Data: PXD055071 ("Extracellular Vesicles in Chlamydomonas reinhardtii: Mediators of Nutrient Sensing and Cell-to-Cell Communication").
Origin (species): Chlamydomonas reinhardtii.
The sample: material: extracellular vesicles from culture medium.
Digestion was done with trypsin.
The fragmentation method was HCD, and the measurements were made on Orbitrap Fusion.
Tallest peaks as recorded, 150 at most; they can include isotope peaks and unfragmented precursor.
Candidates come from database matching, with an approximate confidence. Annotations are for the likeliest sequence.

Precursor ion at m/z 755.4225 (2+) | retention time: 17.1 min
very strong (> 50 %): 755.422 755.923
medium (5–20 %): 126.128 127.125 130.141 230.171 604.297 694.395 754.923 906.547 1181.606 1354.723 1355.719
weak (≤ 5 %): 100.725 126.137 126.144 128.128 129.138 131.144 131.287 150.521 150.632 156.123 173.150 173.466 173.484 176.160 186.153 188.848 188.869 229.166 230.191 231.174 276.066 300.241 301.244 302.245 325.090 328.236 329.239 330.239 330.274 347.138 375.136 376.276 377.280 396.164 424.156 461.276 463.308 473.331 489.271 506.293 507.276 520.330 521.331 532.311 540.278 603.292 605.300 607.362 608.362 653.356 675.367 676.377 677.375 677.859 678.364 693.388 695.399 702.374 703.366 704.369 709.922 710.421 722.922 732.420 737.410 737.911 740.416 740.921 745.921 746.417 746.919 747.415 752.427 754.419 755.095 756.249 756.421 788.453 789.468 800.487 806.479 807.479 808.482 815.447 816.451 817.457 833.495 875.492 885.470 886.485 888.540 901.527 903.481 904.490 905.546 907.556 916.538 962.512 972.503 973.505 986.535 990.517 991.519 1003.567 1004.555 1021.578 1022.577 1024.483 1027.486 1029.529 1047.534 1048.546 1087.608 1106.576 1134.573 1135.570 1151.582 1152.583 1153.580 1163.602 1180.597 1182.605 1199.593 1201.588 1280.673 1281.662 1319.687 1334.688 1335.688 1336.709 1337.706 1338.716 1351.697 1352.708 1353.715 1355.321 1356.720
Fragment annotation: 376.276 y1 +K(+229.16) | 463.308 y2 +S | 520.330 y3 +G | 607.362 y4 +S | 694.395 y5 +S | 807.479 y6 +I | 906.547 y7 +V | 1021.578 y8 +D | 1181.606 y9 +C(+57.02) | 329.239 b1 +(+229.16)-V | 489.271 b2 +C(+57.02) | 604.297 b3 +D | 703.366 b4 +V | 816.451 b5 +I | 903.481 b6 +S | 990.517 b7 +S | 1047.534 b8 +G | 1134.573 b9 +S | 789.468 y6-H2O | 888.540 y7-H2O | 1003.567 y8-H2O | 1004.555 y8-NH3 | 1163.602 y9-H2O | 885.470 b6-H2O | 972.503 b7-H2O | 1029.529 b8-H2O | 301.244 a1 | 461.276 a2 | 675.367 a4 | 788.453 a5 | 875.492 a6 | 1106.576 a9 | 746.417 prec-H2O++ | 755.422 prec++ | 276.066 int. C(+57.02)D | 375.136 int. C(+57.02)DV | 230.171 whole tag | 126.128 tag reporter | 127.125 tag reporter | 128.128 tag reporter | 129.138 tag reporter | 130.141 tag reporter | 131.144 tag reporter | 231.174 whole tag M+1 | 302.245 a1 M+1 | 330.239 b1 M+1 | 377.280 y1 M+1 | 521.331 y3 M+1 | 605.300 b3 M+1 | 608.362 y4 M+1 | 695.399 y5 M+1 | 704.369 b4 M+1 | 746.919 prec-H2O++ M+1 | 747.415 prec-H2O++ M+2 | 755.923 prec++ M+1 | 756.421 prec++ M+2 | 808.482 y6 M+1 | 817.457 b5 M+1 | 904.490 b6 M+1 | 907.556 y7 M+1 | 973.505 b7-H2O M+1 | 991.519 b7 M+1 | 1022.577 y8 M+1 | 1048.546 b8 M+1 | 1135.570 b9 M+1 | 1182.605 y9 M+1
Candidates, best first:
  (+229.16)-VC(+57.02)DVISSGSK(+229.16) (99%)
Modifications: a TMT 6/10/11-plex tag on the N-terminus, carbamidomethylation on C2 and a TMT 6/10/11-plex tag on K10 | Mass error: +2.0 ppm | Cleavages seen: 9 of 9 | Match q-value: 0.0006 | Protein match: Uncharacterized protein (CHLRE_02g102050v5, A0A2K3E2D1) | Residues: 141-150 | Neutral mass: 1508.830 Da | Order not shown by the fragments: none